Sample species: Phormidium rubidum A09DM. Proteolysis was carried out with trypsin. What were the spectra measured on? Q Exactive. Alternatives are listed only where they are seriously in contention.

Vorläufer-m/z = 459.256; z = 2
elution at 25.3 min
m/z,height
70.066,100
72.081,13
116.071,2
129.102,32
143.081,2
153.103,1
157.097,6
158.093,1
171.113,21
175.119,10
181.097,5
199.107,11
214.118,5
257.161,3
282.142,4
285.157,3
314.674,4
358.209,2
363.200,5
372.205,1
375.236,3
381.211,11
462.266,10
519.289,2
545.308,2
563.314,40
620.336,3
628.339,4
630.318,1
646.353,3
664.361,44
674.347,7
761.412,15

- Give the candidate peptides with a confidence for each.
  GVPTTSTVR
Probability correct: 99%

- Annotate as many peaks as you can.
  175.119 y1; 375.236 y3; 462.266 y4; 563.314 y5; 664.361 y6; 761.412 y7; 381.211 y7++; 157.097 b2; 158.093 y1-NH3; 257.161 y2-NH3; 358.209 y3-NH3; 545.308 y5-H2O; 646.353 y6-H2O; 372.205 y7-H2O++; 129.102 a2; 171.113 internal PT-CO; 181.097 internal PT-H2O; 199.107 internal PT; 70.066 imm P; 72.081 imm V

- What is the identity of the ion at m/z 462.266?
  Identity of m/z 462.266: y4 - the last 4 residues (STVR), charge 1+.

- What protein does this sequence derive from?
  Phycoerythrin Beta subunit (cpeB, A0A0E4G455), residues 112 to 120; number of other genes with the same peptide: 1.

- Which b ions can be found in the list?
  b2.